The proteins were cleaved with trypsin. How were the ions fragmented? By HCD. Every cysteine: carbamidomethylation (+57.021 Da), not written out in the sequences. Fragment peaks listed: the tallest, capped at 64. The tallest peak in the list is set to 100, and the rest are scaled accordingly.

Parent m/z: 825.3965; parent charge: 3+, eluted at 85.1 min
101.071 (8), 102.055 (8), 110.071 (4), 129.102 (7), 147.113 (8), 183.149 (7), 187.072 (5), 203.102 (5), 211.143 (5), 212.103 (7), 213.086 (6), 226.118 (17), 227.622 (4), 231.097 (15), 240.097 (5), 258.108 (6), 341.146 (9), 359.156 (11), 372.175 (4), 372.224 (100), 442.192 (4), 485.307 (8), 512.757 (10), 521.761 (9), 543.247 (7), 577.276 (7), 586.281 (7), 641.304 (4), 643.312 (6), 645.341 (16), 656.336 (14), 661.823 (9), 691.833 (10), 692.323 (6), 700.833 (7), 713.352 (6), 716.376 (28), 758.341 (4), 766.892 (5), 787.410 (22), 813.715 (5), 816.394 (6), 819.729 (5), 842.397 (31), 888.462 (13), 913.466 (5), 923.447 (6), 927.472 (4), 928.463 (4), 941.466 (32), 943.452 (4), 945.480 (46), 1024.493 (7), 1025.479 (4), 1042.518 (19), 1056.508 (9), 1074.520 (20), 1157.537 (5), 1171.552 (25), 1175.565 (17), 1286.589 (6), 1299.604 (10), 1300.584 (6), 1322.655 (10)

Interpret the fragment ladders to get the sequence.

Precursor m/z = 825.3965, charge = 3+, neutral mass = 2473.168 Da.

y fragments, read from the C-terminus, starting with one water and one proton (19.018):
y1 147.113: +128.095 = K
y3 372.224: +225.111 = perhaps P + Q (order unknown)
y4 485.307: +113.083 = L/I
y5 645.341: +160.034 = C(+57.02)
y6 716.376: +71.035 = A
y7 787.410: +71.034 = A
y8 888.462: +101.052 = T
y9 945.480: +57.018 = G
y10 1074.520: +129.040 = E
y11 1175.565: +101.045 = T
What remains between the final y ion and the whole peptide (MH+)? 1298.61 = a stretch of undetermined residues

From a start of one proton (1.007), the b ions read from the N-terminal end:
b? 543.247: +542.240 = a stretch of undetermined residues
b? 656.336: +113.089 = L/I
b? 713.352: +57.016 = G
b? 842.397: +129.045 = E
b? 941.466: +99.069 = V
b? 1042.518: +101.052 = T
b? 1171.552: +129.034 = E
b? 1299.604: +128.052 = Q

What the steps support is <gap 542.240>LGEVTEQTEGTAACL<gap 225.111>K; they leave the rest open. L is written for L/I.

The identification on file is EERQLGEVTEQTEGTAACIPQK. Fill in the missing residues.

The gap of 542.240 is EERQ, calculated 542.245.
The gap of 225.111 is PQ, calculated 225.111.
Peptide mass: 2473.175 Da (calculated).

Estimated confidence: confident, 99%
Peak assignments: y3 372.224, y9 945.480, b8 941.466, b7 842.397, y6 716.376, b10 1171.552, y7 787.410, y10 1074.520, b9 1042.518, int(PQ) 226.118, y11 1175.565, y5 645.341, a2 231.097, b5 656.336, y8 888.462, int(TEQ) 359.156, b9-H2O++ 512.757, b11 1299.604, b12-H2O++ 691.833, y10-H2O 1056.508, b9++ 521.761, int(TEQ-H2O) 341.146, a1 102.055, y1 147.113, y4 485.307, Imm-Q 101.071, b9-H2O 1024.493, b4 543.247, y1-H2O 129.102, int(IP-CO) 183.149, b12++ 700.833, b10-H2O++ 577.276, b10++ 586.281, y12-NH3 1286.589, b12-NH3++ 692.323, y12-H2O++ 643.312, b6 713.352, b8-H2O 923.447, int(EQ) 258.108, int(EQ-H2O) 240.097, int(GE) 187.072, int(IP) 211.143, precursor-NH3+++ 819.729, a8 913.466, y9-H2O 927.472, b9-NH3 1025.479, y9-NH3 928.463, b11-H2O++ 641.304